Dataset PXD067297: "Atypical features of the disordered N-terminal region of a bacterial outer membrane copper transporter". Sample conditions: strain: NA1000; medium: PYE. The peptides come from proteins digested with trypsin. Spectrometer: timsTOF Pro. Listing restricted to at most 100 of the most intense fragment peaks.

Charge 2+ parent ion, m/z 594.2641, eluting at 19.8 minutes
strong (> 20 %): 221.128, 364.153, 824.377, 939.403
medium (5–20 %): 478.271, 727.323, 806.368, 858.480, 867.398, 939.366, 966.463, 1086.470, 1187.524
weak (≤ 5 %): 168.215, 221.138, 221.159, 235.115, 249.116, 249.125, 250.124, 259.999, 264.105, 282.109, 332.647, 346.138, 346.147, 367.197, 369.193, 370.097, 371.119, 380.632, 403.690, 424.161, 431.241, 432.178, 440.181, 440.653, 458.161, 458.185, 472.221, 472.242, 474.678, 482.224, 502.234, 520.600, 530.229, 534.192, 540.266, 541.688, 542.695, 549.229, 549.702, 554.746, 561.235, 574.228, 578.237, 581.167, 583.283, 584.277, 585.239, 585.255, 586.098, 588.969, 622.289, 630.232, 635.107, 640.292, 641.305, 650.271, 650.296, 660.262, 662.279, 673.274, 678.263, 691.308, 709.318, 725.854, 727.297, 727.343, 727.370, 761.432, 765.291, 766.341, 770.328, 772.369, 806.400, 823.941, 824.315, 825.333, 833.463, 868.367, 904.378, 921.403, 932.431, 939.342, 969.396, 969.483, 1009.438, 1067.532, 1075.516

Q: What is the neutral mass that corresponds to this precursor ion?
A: Taking the proton mass 1.00728 off the m/z and then multiplying by 2 gives 1186.514 Da.

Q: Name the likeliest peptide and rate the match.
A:
1. TFDPSGTDGYK [99%]

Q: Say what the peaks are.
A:
221.128: a2
249.125: b2
346.138: b3-H2O
364.153: b3
367.197: y3
403.690: y8-H2O(2+)
458.185: internal PSGTD
482.224: y4
530.229: b5-H2O
585.255: parent-H2O(2+)
622.289: y6-H2O
640.292: y6
709.318: y7-H2O
727.323: y7
806.368: y8-H2O
824.377: y8
921.403: y9-H2O
939.403: y9
1086.470: y10
1187.524: parent